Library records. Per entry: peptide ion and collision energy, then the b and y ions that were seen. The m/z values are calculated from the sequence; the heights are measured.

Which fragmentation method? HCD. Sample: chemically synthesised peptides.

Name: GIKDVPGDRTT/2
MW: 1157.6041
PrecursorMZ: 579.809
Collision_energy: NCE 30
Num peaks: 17
120.07 50 y1
171.11 20 b2
221.11 10 y2
299.21 20 b3
377.21 40 y3
414.23 240 b4
469.76 10 b9^2+
494.76 400 y9^2+
513.30 240 b5
520.28 30 b10^2+
549.26 30 y5
551.30 20 y10^2+
646.32 999 y6
745.38 230 y7
782.40 20 b8
860.41 360 y8
988.51 70 y9

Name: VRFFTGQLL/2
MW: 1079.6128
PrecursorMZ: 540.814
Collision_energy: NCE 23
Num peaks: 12
132.10 120 y1
245.19 260 y2
256.18 30 b2
418.72 260 b7^2+
475.27 210 b8^2+
531.31 20 y5
550.31 60 b4
651.36 90 b5
708.38 60 b6
825.45 10 y7
836.44 999 b7
949.53 270 b8

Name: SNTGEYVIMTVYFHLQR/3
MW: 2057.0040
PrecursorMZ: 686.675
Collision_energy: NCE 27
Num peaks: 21
175.12 118 y1
202.08 999 b2
303.13 147 b3
416.26 103 y3
432.23 147 y6^2+
489.19 103 b5
532.29 367 y8^2+
553.32 602 y4
597.81 529 y9^2+
654.35 852 y10^2+
700.39 543 y5
703.88 588 y11^2+
785.42 984 y12^2+
849.94 162 y13^2+
863.45 955 y6
878.45 823 y14^2+
928.97 705 y15^2+
962.52 338 y7
1063.57 749 y8
1194.61 602 y9
1307.69 323 y10

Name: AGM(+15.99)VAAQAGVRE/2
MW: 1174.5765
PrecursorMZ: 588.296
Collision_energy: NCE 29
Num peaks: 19
129.07 30 b2
276.10 589 b3
304.16 110 y2
375.17 160 b4
403.23 30 y3
446.21 160 b5
450.75 10 y9^2+
460.25 200 y4
514.77 10 b11^2+
524.27 60 y10^2+
531.29 230 y5
552.78 20 y11^2+
645.30 30 b7
659.35 300 y6
716.34 40 b8
730.38 699 y7
801.42 999 y8
872.43 10 b10
900.49 420 y9

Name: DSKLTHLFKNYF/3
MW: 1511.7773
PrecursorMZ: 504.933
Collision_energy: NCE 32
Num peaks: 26
166.09 999 y1
203.07 240 b2
329.15 170 y2
331.16 40 b3
341.68 260 b6^2+
398.22 70 b7^2+
443.19 40 y3
444.25 140 b4
471.76 20 b8^2+
484.75 130 y7^2+
535.28 80 y8^2+
535.80 150 b9^2+
545.29 90 b5
571.29 150 y4
591.82 160 y9^2+
592.82 180 b10^2+
655.87 150 y10^2+
674.36 80 b11^2+
682.35 240 b6
699.38 70 y11^2+
718.36 240 y5
795.44 60 b7
831.44 120 y6
942.50 50 b8
968.50 30 y7
1070.60 20 b9